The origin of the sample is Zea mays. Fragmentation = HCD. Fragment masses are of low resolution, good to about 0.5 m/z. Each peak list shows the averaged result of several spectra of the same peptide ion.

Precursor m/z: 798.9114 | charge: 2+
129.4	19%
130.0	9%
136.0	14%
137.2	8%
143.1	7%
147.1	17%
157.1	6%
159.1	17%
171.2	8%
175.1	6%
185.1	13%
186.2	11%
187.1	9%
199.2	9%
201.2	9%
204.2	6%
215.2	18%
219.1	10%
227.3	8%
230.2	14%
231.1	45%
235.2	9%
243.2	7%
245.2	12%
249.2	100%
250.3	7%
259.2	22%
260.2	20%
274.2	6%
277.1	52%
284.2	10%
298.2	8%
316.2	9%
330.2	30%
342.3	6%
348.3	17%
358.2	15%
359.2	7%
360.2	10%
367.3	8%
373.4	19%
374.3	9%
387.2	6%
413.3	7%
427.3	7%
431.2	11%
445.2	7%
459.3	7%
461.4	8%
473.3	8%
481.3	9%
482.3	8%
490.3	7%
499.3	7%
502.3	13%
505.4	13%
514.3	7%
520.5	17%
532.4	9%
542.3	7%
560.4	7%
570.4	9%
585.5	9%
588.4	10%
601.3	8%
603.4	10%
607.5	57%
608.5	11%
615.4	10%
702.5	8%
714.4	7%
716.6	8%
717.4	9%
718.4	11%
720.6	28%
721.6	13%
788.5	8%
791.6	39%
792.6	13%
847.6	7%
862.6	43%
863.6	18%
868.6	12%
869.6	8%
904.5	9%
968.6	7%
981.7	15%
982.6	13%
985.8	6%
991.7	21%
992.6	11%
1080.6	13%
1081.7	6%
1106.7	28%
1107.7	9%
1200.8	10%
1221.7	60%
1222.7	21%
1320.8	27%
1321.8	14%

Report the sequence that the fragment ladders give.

Precursor record: m/z 798.9114 | charge 2+ | neutral mass 1595.808 Da.

y-ion series, C-terminus onward, starting at 19.018 (water plus a proton):
y1 147.1: +128.1 = K/Q
y2 260.2: +113.1 = L/I
y3 373.4: +113.2 = L/I
y4 520.5: +147.1 = F
y5 607.5: +87.0 = S
y6 720.6: +113.1 = L/I
y7 791.6: +71.0 = A
y8 862.6: +71.0 = A
y9 991.7: +129.1 = E
y10 1106.7: +115.0 = D
y11 1221.7: +115.0 = D
y12 1320.8: +99.1 = V
MH+ exceeds the last y ion by 276.0, corresponding to a gap (could be E + F, or E + M(+15.99), or L/I + Y, in either order)

Sequence with mass gaps: [276.0]VDDEAALSFLL(K/Q). Each L may be isoleucine.

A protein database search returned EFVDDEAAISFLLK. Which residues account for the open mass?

The gap of 276.0 is EF, calculated 276.111.
Peptide mass: 1595.808 Da (calculated).

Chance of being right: 0.99
Fragment assignments: 147.1 y1 | 243.2 y2-NH3 | 249.2 a2 | 259.2 b2-H2O | 260.2 y2 | 277.1 b2 | 348.3 a3 | 358.2 b3-H2O | 373.4 y3 | 473.3 b4-H2O | 520.5 y4 | 588.4 b5-H2O | 607.5 y5 | 608.5 y5 13C | 702.5 y6-H2O | 717.4 b6-H2O | 720.6 y6 | 721.6 y6 13C | 791.6 y7 | 792.6 y7 13C | 862.6 y8 | 863.6 y8 13C | 991.7 y9 | 992.6 y9 13C | 1106.7 y10 | 1107.7 y10 13C | 1221.7 y11 | 1222.7 y11 13C | 1320.8 y12 | 1321.8 y12 13C